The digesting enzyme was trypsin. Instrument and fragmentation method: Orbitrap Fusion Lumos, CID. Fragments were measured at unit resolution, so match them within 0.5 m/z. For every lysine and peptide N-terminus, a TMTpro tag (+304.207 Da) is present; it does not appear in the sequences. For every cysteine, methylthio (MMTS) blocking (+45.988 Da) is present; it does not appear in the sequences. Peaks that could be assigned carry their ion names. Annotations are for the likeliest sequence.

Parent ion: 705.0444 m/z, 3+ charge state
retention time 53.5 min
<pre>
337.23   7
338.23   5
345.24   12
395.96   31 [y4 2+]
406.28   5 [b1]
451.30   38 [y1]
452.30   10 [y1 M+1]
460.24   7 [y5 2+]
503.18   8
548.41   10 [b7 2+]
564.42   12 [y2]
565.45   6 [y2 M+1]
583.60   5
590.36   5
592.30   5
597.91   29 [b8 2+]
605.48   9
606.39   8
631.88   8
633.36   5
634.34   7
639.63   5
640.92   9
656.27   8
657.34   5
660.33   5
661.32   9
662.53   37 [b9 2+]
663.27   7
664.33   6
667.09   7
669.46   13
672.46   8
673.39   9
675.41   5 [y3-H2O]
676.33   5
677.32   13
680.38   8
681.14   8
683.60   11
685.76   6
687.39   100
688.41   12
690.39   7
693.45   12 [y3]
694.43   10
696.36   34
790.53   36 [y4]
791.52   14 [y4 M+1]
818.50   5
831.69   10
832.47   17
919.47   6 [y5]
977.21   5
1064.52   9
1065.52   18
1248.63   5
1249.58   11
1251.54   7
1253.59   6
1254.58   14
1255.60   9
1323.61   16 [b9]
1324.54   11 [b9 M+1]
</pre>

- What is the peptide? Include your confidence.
  TEESESQVEPEIK
ID confidence: almost certain
Lower-ranked matches: none

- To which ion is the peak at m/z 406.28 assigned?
  The ion b1 accounts for m/z 406.28: the first residue (T), charge 1+.

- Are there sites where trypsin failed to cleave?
  No, none.

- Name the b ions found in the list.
  b1, b7, b8 and b9.

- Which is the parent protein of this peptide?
  Sentrin-specific protease 6 (SENP6, Q9GZR1), residues 190 to 202.